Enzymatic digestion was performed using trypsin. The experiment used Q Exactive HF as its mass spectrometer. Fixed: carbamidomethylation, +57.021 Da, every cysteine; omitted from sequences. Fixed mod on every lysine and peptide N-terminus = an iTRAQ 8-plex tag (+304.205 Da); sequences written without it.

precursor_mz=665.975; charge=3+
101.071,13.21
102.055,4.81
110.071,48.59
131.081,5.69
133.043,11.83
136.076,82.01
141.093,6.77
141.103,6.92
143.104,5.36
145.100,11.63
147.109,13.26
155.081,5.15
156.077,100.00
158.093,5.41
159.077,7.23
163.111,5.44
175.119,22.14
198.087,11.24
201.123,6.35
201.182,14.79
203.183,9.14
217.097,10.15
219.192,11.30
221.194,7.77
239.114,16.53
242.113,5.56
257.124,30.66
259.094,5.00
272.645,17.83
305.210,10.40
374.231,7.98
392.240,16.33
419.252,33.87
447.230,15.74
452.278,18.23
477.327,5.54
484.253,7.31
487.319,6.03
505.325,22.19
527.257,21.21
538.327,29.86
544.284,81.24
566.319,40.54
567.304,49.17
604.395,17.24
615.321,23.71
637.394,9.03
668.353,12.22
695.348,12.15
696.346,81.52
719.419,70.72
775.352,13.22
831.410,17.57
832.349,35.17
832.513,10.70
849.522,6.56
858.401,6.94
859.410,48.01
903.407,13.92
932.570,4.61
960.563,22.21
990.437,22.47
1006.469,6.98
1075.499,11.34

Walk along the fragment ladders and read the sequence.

The precursor is at m/z 665.975, its charge is 3+, and its neutral mass is 1994.903 Da.

y ions, from the C-terminus, starting at water plus a proton (19.018):
y1 175.119: +156.101 = R
y? 447.230: +272.111 = an open gap
y? 544.284: +97.054 = P
y? 615.321: +71.037 = A
y? 775.352: +160.031 = C(+57.02)
y? 903.407: +128.055 = a gap consistent with Q, or A + G
y? 990.437: +87.030 = S
Remaining mass between the last y ion and MH+: 1005.47 = an open gap

The b series is read from the N-terminus and starts from a proton (1.007):
b1 452.278: +451.271 = F with the terminal +304.21
b2 567.304: +115.026 = D
b3 696.346: +129.042 = E
b4 859.410: +163.064 = Y
b5 1006.469: +147.059 = F

Sequence with mass gaps: FDEYFS[128.055 Da]CAP[272.111 Da]R.

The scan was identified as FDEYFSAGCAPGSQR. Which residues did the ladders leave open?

- AG: calculated 128.059, observed 128.055
- GSQ: calculated 272.112, observed 272.111
The whole peptide comes to 1994.910 Da, against 1994.903 measured.

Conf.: secure
Fragment ions: immonium Y 136.08; b3 696.35; y5 544.28; b2 567.30; b4 859.41; y6 615.32; y10 990.44; y1 175.12; y5-NH3 527.26; b1 452.28; y5^2+ 272.65; a4 831.41; y4 447.23; y9 903.41; y7 775.35; immonium Q 101.07; a3 668.35; immonium C(cam) 133.04; b6-H2O 1075.50; cleaved tag 305.21; SA internal 159.08; b5 1006.47; SA-CO internal 131.08; PGS internal 242.11; y1-NH3 158.09; PG internal 155.08; immonium E 102.06